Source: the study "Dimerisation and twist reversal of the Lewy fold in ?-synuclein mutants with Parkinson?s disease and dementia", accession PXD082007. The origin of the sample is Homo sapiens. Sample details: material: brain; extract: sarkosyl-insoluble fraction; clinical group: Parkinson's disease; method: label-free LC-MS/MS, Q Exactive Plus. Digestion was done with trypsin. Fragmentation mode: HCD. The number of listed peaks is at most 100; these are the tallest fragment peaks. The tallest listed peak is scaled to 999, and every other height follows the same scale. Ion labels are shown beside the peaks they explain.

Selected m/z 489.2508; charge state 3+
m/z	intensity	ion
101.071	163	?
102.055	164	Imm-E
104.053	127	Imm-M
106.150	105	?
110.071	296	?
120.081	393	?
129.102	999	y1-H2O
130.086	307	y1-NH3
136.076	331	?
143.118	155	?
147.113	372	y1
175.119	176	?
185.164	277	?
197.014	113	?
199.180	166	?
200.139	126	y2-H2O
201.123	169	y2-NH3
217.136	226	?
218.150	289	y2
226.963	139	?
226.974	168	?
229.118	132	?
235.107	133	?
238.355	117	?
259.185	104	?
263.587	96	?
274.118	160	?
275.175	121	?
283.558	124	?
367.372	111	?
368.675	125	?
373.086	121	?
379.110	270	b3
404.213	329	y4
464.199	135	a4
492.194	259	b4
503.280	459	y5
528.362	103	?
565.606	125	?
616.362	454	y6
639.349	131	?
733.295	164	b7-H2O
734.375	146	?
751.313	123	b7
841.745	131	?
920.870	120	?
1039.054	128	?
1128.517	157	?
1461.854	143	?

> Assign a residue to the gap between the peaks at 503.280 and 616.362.
With a residue mass of 113.084, leucine or isoleucine (L/I) matches the gap of 113.082.

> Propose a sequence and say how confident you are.
C[+57.0215]M[+15.9949]ALSTAVLVGEAK
Certainty: almost certain, 99%

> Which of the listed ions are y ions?
y1, y2, y4, y5 and y6.

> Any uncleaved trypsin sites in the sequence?
There are none.

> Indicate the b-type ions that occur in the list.
b3, b4 and b7.

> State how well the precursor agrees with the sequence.
The calculated m/z equals 489.2512; accordingly, the error equals -0.7 ppm.